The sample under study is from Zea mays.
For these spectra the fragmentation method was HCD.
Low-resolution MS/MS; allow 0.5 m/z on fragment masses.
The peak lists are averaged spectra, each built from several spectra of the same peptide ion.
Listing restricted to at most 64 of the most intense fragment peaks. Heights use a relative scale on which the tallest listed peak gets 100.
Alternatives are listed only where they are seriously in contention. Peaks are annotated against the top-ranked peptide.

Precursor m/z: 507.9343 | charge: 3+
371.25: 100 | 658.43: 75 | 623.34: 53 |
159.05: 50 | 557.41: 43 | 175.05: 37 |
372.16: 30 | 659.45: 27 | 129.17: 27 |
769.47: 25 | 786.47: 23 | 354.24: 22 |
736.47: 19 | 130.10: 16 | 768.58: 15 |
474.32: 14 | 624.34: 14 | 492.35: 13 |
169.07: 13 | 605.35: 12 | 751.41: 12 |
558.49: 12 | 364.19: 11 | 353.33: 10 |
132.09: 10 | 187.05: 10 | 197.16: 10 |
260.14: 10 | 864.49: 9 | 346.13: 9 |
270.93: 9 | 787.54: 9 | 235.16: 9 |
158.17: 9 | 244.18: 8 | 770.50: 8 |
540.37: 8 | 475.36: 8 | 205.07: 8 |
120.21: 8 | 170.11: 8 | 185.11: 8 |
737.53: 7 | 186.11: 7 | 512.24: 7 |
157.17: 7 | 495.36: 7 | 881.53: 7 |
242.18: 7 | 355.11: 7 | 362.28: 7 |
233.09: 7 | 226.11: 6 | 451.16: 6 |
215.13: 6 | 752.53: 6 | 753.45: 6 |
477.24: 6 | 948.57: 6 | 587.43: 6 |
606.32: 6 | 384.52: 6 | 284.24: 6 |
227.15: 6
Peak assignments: y1 (175.05); y3 (371.25); y4 (557.41); y5 (658.43); y6 (786.47); b2 (244.18); b4 (492.35); b5 (623.34); b6 (736.47); b7 (864.49); y1-H2O (157.17); y1-NH3 (158.17); y3-H2O (353.33); y3-NH3 (354.24); y4-NH3 (540.37); y6-NH3 (769.47); y7-H2O (881.53); b2-H2O (226.11); b5-H2O (605.35); b4-H2O or b8-H2O++ (474.32); imm(F) (120.21); imm(W) (159.05); y3-NH3 isotope (355.11); y3 isotope (372.16); y4 isotope (558.49); b5 isotope (624.34); y5 isotope (659.45); b6 isotope (737.53); y6-NH3 isotope (770.50); y6 isotope (787.54)
Best hit: KN(+0.98)FTMLQTWPVR
Chance of being right: 0.99
Modifications: deamidation on N2
Elemental formula: C70H108N18O18S
Backbone bonds with an ion: 8 of 11